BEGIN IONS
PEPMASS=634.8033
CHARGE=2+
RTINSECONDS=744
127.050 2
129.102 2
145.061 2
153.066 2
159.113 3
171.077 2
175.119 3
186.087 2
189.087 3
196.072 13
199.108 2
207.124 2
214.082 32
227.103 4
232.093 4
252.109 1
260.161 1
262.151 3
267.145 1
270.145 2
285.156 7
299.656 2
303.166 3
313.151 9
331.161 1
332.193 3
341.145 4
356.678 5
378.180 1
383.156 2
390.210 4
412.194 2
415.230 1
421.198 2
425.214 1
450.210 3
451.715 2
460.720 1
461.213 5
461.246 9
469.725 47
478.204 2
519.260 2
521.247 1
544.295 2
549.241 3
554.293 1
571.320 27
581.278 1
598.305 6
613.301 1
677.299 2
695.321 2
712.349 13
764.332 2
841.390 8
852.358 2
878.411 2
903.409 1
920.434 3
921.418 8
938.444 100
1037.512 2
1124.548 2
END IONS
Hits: {"[+43.0058]-TSVPENHAQSR": "near certain"}
Modified residues: carbamylation on the N-terminus | Elemental formula: C50H81N19O20 | Precursor error: +1.2 ppm | Share of listed intensity explained: 76%
Identified fragments: b1 145.061, y1 175.119, internal PE-CO 199.108, b2-H2O 214.082, internal PE 227.103, b2 232.093, internal NH 252.109, y2 262.151, y5++ 299.656, a3 303.166, b3-H2O 313.151, b3 331.161, internal PEN 341.145, y6++ 356.678, y3 390.210, y7-H2O++ 412.194, y7++ 421.198, y8-H2O++ 460.720, y8-NH3++ 461.213, y4 461.246, y8++ 469.725, internal PENH 478.204, y9++ 519.260, internal PENHA 549.241, y5-NH3 581.278, y5 598.305, internal PENHAQ 677.299, y6-NH3 695.321, y6 712.349, y7 841.390, y8-H2O 920.434, y8-NH3 921.418, y8 938.444, y9 1037.512, y10 1124.548

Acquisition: The sample derives from Homo sapiens. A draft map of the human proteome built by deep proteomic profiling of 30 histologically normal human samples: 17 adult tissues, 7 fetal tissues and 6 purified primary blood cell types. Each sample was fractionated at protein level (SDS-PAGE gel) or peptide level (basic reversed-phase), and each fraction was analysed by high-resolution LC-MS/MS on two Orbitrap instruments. The sample: clinical group: histologically normal; time: adult; material: CD4+ T cells; extract: basic reversed-phase peptide fractionation; method: basic reversed-phase fractionation, LTQ Orbitrap Elite; fraction: 03. Enzyme: trypsin. Fragmentation mode: HCD.